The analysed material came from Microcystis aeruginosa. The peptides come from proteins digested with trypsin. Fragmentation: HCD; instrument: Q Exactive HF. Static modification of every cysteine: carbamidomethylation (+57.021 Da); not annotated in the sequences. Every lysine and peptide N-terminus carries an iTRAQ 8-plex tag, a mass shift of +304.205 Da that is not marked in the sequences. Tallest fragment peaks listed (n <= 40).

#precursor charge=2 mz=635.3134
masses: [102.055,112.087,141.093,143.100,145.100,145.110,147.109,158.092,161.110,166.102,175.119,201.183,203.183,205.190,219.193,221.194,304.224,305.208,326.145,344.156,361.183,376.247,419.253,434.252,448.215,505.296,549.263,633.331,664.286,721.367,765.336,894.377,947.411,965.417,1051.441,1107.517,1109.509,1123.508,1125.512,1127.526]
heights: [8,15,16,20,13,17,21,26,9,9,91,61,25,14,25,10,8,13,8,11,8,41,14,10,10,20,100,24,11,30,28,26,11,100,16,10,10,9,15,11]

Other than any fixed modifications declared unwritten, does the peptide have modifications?
No, nothing to report.

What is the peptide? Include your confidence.
AETDTSGER
Confidence in the match: very strong

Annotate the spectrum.
102.055  Imm-E
112.087  Imm-R-NH3
158.092  y(1)-NH3
175.119  y(1)
344.156  y(3)-NH3
361.183  y(3)
376.247  b(1)
448.215  y(4)
505.296  b(2)
549.263  y(5)
664.286  y(6)
721.367  b(4)
765.336  y(7)
894.377  y(8)

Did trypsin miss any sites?
No, none.

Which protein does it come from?
Threonine--tRNA ligase (thrS, B0JLE1), residues 530 to 538.